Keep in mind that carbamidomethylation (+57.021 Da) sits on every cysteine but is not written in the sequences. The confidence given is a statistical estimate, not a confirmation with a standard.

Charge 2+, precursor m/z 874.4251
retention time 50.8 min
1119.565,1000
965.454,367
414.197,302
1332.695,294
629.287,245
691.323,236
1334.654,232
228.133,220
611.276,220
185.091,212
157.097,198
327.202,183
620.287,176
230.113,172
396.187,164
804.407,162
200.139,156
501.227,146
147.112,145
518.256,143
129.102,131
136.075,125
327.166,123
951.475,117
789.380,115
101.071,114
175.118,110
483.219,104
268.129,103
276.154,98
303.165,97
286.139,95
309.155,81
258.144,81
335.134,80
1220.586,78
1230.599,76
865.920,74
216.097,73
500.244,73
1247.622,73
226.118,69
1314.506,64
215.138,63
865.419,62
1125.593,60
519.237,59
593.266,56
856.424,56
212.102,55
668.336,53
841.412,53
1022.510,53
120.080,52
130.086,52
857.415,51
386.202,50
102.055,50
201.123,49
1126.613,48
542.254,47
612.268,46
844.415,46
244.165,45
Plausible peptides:
- SPTQSQPAFLATNEEK - near certain, 99%
Modifications: none
Molecular formula: C75H118N20O28
Calculated monoisotopic mass: 1746.8424 Da
Error: -3.9 ppm
Bond coverage: 13 of 15
Organism: Homo sapiens
Order not fixed by the main ion series: S1-P2, N13-E14
Assignments:
101.07 → Q immonium
102.06 → E immonium
120.08 → F immonium
129.10 → y1-H2O
130.09 → y1-NH3
147.11 → y1
157.10 → a2
185.09 → b2
212.10 → int(TQ-H2O)
216.10 → int(QS)
226.12 → int(QP)
230.11 → int(TQ)
258.14 → a3
268.13 → b3-H2O
276.15 → y2
286.14 → b3
309.16 → int(PTQ-H2O)
327.17 → int(PTQ)
386.20 → a4
396.19 → b4-H2O
414.20 → b4
483.22 → b5-H2O
501.23 → b5
519.24 → y4
542.25 → int(PTQSQ)
611.28 → b6-H2O
620.29 → y5
629.29 → b6
691.32 → y6
804.41 → y7
865.42 → precursor-H2O++
865.92 → precursor-NH3++
951.48 → y8
1022.51 → y9
1119.57 → y10
1230.60 → y11-NH3
1247.62 → y11
1334.65 → y12

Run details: Sample origin: Homo sapiens. Enzyme used for proteolysis: trypsin. Frag. method: HCD.